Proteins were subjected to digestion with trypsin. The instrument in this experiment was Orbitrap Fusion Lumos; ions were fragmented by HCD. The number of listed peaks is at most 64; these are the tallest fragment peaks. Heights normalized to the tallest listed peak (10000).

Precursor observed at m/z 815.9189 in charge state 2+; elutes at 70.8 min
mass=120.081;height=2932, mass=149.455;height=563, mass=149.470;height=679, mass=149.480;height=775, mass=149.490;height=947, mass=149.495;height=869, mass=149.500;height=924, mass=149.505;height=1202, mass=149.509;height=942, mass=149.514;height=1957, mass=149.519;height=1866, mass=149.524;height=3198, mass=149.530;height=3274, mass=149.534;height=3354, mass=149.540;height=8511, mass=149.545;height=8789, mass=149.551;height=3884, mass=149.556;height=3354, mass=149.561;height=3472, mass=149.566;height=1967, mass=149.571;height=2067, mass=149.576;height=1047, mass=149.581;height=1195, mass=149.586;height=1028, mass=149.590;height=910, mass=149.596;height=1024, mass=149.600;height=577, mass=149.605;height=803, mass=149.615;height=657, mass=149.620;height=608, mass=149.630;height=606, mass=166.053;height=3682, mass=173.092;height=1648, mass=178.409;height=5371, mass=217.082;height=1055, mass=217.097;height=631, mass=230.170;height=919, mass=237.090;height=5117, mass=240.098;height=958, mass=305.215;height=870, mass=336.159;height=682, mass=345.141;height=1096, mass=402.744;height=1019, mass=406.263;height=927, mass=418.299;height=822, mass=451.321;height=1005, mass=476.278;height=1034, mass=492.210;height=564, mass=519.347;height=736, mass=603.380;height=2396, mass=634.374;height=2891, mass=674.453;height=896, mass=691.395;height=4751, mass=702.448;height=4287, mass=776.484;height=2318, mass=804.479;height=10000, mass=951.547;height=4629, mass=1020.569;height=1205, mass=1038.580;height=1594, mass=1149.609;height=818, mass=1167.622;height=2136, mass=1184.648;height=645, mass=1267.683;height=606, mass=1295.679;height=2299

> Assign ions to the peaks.
| m/z | ion |
|---|---|
| 166.053 | y(1) +M(+15.99) |
| 237.090 | y(2) +A |
| 336.159 | y(3) +V |
| 406.263 | b(1) +(+304.21)-T |
| 519.347 | b(2) +L |
| 634.374 | b(3) +D |
| 691.395 | b(4) +G |
| 804.479 | b(5) +I |
| 951.547 | b(6) +F |
| 1038.580 | b(7) +S |
| 1167.622 | b(8) +E |
| 1295.679 | b(9) +Q |
| 173.092 | y(2)-CH4SO |
| 1020.569 | b(7)-H2O |
| 1149.609 | b(8)-H2O |
| 776.484 | a(5) |
| 1267.683 | a(9) |
| 345.141 | internal-SEQ |
| 492.210 | internal-FSEQ |
| 120.081 | imm(F) |
| 305.215 | intact tag |

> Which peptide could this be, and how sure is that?
(+304.21)-TLDGIFSEQVAM(+15.99), probability 99%

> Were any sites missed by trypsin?
No missed cleavages.

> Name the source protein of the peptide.
Protein RCC2 (RCC2, Q9P258), residues 480 to 491.

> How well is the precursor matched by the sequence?
Error in ppm: -0.7 (calculated m/z 815.9195).

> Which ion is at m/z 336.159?
Peak at m/z 336.159, assigned y(3): the last 3 residues (VAM), charge 1+.